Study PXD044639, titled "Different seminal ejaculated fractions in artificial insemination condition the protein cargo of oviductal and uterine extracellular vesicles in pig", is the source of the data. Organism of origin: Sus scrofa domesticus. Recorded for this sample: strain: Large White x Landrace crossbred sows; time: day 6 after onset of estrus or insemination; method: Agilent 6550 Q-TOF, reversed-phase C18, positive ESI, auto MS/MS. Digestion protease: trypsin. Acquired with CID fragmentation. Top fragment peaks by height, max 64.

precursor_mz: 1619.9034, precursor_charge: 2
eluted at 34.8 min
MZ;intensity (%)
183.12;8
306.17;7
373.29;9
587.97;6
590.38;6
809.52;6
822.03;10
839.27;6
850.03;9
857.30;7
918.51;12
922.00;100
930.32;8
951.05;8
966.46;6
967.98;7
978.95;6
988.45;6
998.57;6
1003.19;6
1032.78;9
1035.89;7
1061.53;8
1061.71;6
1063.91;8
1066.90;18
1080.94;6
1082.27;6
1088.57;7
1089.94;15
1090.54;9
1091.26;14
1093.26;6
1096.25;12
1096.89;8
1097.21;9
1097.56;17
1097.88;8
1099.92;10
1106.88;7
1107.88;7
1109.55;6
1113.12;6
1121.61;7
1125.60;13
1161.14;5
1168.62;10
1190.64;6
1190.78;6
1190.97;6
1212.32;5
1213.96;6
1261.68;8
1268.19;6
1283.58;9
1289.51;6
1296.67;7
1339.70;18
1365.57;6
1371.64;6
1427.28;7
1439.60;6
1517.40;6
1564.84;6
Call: SENVQDLLLLDVTPLSLGIETAGGVMTVLIK
Probability correct: 0.60
Neutral mass: 3237.792 Da
What each peak is: 1339.70 b12+, 1125.60 b10+, 373.29 y3+